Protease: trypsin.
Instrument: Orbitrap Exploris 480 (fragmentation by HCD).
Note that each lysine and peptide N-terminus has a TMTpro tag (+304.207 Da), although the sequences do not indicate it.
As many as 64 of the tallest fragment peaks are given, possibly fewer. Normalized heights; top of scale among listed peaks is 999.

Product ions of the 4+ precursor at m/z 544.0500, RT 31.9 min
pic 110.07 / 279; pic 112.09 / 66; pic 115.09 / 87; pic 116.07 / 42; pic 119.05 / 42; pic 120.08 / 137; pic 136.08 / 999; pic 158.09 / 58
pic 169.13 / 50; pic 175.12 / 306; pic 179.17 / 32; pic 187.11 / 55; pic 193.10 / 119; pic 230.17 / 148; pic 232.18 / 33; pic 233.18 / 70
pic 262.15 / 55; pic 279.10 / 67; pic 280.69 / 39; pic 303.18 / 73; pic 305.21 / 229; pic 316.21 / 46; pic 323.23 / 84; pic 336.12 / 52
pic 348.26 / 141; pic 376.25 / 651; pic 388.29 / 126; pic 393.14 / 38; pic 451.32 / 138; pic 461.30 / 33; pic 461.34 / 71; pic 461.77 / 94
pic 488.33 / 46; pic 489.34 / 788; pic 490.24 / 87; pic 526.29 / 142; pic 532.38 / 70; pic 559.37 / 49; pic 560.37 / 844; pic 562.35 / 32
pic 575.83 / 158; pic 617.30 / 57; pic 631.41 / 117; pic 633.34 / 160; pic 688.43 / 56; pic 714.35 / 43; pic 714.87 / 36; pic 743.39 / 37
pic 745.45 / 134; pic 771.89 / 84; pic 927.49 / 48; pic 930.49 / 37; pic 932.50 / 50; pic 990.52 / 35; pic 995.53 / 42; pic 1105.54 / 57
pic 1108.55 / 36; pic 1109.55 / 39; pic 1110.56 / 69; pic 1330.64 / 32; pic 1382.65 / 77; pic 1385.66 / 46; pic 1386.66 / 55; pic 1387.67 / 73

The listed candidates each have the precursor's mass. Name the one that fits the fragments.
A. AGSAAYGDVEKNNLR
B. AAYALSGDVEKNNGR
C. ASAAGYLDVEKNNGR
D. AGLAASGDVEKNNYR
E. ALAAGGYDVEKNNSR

E - ALAAGGYDVEKNNSR. A count of matched b and y ions gives 2 for A, 2 for B, 2 for C, 4 for D and 15 for E.

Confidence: 99%
Fragment matches: {"175.12": "y1", "262.15": "y2", "490.24": "y4", "461.77": "y5++", "526.29": "y6++", "575.83": "y7++", "633.34": "y8++", "714.87": "y9++", "771.89": "y11++", "376.25": "b1", "489.34": "b2", "560.37": "b3", "631.41": "b4", "688.43": "b5", "745.45": "b6", "158.09": "y1-NH3", "348.26": "a1", "461.34": "a2", "532.38": "a3", "279.10": "internal-YD", "336.12": "internal-GYD", "393.14": "internal-GGYD", "112.09": "imm. R-NH3", "136.08": "imm. Y", "305.21": "whole tag"}